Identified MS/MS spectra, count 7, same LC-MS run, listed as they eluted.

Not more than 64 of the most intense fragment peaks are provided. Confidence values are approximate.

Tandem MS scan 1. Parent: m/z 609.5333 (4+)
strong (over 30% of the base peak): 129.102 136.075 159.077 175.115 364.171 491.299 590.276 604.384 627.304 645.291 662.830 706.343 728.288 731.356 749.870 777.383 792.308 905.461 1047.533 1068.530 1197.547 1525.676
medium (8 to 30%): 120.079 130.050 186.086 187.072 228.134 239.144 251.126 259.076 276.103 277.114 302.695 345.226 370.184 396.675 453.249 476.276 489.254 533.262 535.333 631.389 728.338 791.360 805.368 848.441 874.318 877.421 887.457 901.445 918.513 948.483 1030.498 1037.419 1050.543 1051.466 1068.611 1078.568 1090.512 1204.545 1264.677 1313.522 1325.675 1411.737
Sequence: QKFEEM(ox)QSSAGQYGEDLRSTK [99%]
Chemical formula: C101H159N29O39S
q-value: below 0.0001
Fragment assignments: y4 (491.299), y5 (604.384), y5^2 (302.695), y7 (848.441), y8 (905.461), y9 (1068.530), y11^2 (627.304), y12^2 (662.830), y13^2 (706.343), y14^2 (749.870), b4 (533.262), y1-18 (129.102), y8-18 (887.457), y10-17^2 (590.276), y15-17^2 (805.368), b2-18^2 (120.079), b5-17 (645.291), b6-17 (792.308), internal SA (159.077), internal GQ (186.086), internal GE (187.072), internal M(ox)Q (276.103), imm. Y (136.075)

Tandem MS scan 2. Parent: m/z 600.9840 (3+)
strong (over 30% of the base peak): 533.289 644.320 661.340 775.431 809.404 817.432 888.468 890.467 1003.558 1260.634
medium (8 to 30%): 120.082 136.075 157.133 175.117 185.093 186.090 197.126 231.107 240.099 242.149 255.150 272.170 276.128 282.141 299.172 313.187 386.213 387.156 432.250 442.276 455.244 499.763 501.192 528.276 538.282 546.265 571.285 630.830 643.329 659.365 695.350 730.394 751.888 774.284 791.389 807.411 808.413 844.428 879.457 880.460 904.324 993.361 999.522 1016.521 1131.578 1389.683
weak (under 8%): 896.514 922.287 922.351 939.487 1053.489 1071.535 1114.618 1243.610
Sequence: IGQLEEQLDLETKER [99%]
Chemical formula: C76H129N21O29
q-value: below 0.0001
Fragment assignments: y1 (175.117), y3 (432.250), y6 (775.431), y7 (890.467), y8 (1003.558), y10 (1260.634), y10^2 (630.830), y11 (1389.683), y11^2 (695.350), y12^2 (751.888), y14^2 (844.428), b3 (299.172), y10-17 (1243.610), y13-17^2 (807.411), b3-17 (282.141)
Probable co-eluting peptide: ALQASALNAWR/2 at m/z 600.83, with b3 (313.187), y5 (659.365), y7 (817.432), y8 (888.468), y9 (1016.521)

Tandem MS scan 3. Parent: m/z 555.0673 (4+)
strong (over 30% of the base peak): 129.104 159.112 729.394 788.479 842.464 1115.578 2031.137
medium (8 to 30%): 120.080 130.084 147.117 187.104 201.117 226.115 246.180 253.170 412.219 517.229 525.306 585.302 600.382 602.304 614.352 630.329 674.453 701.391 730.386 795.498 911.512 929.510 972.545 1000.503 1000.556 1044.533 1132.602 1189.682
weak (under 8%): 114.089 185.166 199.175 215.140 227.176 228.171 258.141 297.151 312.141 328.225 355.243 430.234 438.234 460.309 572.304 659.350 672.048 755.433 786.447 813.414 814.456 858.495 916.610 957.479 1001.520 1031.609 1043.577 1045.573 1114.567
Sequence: SVASSDRIVLSADKNTLTIVK [90%]
Chemical formula: C95H169N27O33
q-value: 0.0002
Fragment assignments: y2 (246.180), y4 (460.309), y6 (674.453), y7 (788.479), y9 (1031.609), y11 (1189.682), y19 (2031.137), b2 (187.104), b3 (258.141), y1-17 (130.084), y2-18 (228.171), b12-17^2 (585.302), a2 (159.112), internal LTI (328.225)

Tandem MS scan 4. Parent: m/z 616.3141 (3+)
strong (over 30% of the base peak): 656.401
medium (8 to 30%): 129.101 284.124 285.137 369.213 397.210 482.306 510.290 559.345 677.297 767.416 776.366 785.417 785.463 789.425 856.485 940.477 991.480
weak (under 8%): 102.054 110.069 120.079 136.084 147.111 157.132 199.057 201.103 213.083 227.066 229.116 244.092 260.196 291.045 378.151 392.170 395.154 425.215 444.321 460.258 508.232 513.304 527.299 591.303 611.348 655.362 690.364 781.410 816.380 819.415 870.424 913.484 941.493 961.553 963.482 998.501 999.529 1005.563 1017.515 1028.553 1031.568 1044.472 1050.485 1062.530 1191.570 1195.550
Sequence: AKLM(ox)MVEDGAEPDALIK [95%]; alternatively AKLMM(ox)VEDGAEPDALIK [5%]
Chemical formula: C79H135N19O27S2
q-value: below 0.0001
Fragment assignments for the first candidate: y1 (147.111), y2 (260.196), y4 (444.321), y5 (559.345), y6 (656.401), y8 (856.485), y9 (913.484), b4 (460.258), b5 (591.303), b6 (690.364), b7 (819.415), y1-18 (129.101), y7-18 (767.416), b5-64 (527.299), b10-64 (998.501), b10-18 (1044.472), internal DGA (244.092), internal PDA (284.124), internal M(ox)MV (378.151), internal LM(ox)M (392.170), internal PDAL (397.210), internal PDALI (510.290), imm. E (102.054)

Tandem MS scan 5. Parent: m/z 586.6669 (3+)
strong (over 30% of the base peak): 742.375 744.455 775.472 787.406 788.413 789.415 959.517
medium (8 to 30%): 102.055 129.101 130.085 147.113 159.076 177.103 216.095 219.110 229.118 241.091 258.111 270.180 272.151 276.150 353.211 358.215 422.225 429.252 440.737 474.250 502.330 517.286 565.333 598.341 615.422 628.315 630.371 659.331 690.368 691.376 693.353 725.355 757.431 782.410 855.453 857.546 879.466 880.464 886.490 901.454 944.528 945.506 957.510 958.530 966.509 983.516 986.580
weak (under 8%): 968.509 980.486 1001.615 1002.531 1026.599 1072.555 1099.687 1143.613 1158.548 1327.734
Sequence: ASSGKLDLELELNKLK [90%]
Chemical formula: C77H136N20O26
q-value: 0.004
Fragment assignments: y1 (147.113), y4 (502.330), y5 (615.422), y6 (744.455), y7 (857.546), y8 (986.580), y9 (1099.687), b2 (159.076), b7 (659.331), b9 (901.454), y1-18 (129.101), y1-17 (130.085), imm. E (102.055)

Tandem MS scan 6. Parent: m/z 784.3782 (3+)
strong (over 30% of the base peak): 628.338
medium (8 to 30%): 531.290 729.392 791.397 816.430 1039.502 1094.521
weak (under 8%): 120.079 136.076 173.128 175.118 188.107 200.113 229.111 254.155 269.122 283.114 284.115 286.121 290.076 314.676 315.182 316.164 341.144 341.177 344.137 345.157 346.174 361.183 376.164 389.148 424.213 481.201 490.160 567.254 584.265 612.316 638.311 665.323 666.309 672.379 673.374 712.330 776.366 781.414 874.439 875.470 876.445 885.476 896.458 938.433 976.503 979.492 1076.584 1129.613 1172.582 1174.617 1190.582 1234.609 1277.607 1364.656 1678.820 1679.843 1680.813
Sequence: VGSPENVFVEAQDYSGGNLNVR [90%]
Chemical formula: C101H155N29O36
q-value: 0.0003
Fragment assignments: y1 (175.118), y6 (672.379), y7 (729.392), y8 (816.430), y9 (979.492), y10 (1094.521), b4 (341.177), b6 (584.265), y12-18^2 (638.311), b7-18 (665.323), b7-17 (666.309), internal PEN (341.144), internal NVF (361.183), imm. F (120.079), imm. Y (136.076)

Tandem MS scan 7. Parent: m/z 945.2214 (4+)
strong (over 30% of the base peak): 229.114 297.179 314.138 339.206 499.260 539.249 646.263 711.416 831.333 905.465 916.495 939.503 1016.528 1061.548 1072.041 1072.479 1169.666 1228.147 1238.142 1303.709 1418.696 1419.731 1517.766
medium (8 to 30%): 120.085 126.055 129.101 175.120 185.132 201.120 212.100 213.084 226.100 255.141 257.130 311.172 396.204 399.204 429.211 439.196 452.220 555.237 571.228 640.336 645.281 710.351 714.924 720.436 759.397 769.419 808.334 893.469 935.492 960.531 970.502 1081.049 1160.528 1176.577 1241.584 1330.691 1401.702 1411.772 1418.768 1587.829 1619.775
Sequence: ANKDSEDALQFSQAIQSINEAVDNKDSSQTLAALR [90%]
Chemical formula: C157H257N47O61
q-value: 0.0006
Fragment assignments: y1 (175.120), y10 (1061.548), y12 (1303.709), y13 (1418.696), y14 (1517.766), y14^2 (759.397), y19^2 (1016.528), b4 (429.211), b6 (645.281), b8 (831.333), b10 (1072.479), y13-17 (1401.702), y20-17^2 (1072.041), y23-17^2 (1228.147), b6-18^2 (314.138)

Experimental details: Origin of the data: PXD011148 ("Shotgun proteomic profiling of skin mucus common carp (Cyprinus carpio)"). The sample was sourced from Cyprinus carpio. Experimental condition: material: skin mucus; treatment: Ichthyophthirius multifiliis exposure by cohabitation; time: 1 day post-exposure; group: exposed 1 day. Proteins were proteolysed with trypsin. Instrument | TripleTOF 5600.